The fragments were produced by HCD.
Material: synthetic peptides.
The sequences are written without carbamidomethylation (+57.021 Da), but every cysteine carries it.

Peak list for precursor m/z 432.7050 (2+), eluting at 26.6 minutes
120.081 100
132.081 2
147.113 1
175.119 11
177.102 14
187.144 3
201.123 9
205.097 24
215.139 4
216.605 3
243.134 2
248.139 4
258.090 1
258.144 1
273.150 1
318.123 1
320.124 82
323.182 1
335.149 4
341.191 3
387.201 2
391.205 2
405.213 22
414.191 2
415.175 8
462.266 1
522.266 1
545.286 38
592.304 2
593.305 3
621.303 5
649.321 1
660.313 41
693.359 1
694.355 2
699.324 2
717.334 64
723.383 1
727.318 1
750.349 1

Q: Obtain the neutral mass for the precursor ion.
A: 863.395 Da, the result of (m/z minus 1.00728) times 2.

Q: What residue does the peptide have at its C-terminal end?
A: That is arginine (R).

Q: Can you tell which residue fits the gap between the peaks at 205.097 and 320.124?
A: Delta = 115.027; match: aspartate (D) (residue mass 115.027).

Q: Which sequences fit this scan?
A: {"FGDIPCR": "firm, 98%"}

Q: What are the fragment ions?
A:
120.081 imm(F)
320.124 b3
717.334 y6
660.313 y5
545.286 y4
205.097 b2
177.102 a2
175.119 y1
415.175 y3-NH3
335.149 y2
699.324 y6-H2O
414.191 y3-H2O
258.090 PC internal
318.123 y2-NH3
273.150 y4^2+

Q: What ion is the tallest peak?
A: m/z 120.081 is due to imm(F), that is, the immonium ion of phenylalanine.

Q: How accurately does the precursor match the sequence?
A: The error is -0.6 ppm, given a calculated m/z of 432.7053.

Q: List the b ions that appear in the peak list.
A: b2 and b3.